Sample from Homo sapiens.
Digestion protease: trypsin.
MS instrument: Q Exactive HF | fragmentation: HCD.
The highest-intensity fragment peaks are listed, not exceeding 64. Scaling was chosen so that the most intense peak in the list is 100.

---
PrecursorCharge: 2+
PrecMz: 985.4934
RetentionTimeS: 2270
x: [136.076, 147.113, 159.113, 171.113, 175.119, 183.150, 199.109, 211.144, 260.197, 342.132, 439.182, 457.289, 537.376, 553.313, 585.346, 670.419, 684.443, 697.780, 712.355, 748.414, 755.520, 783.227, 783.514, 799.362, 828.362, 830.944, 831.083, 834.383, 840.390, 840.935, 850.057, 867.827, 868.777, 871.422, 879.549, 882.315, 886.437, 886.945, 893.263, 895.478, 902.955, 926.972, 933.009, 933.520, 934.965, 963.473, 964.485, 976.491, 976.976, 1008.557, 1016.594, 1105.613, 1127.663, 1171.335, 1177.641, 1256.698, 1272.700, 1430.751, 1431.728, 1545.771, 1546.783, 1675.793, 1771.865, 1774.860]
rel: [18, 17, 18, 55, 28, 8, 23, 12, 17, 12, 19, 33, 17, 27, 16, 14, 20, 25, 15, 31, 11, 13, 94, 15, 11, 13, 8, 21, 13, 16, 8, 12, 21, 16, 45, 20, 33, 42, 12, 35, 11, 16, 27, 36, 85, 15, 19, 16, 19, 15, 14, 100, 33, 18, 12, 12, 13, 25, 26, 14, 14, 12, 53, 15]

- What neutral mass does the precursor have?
  1968.972 Da; that is (m/z − 1.00728) times 2.

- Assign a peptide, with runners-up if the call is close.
  TPPEDC[Propionamide]EGPFRPAEILK
Probability: 0.90

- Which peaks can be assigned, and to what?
  y1: 147.113
a2: 171.113
b2: 199.109
y2: 260.197
internal PED: 342.132
internal PPED: 439.182
y6: 670.419
b14(2+): 799.362
y15(2+): 886.437
y15(2+) isotope: 886.945
y16(2+): 934.965
parent-18(2+): 976.491
parent-17(2+): 976.976
y10: 1127.663
y11: 1256.698
y12: 1430.751
y13: 1545.771
y13 isotope: 1546.783
y15: 1771.865

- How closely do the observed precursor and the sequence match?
  Theoretical m/z = 985.4880, thus error = +5.4 ppm.

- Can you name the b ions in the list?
  b2 and b14.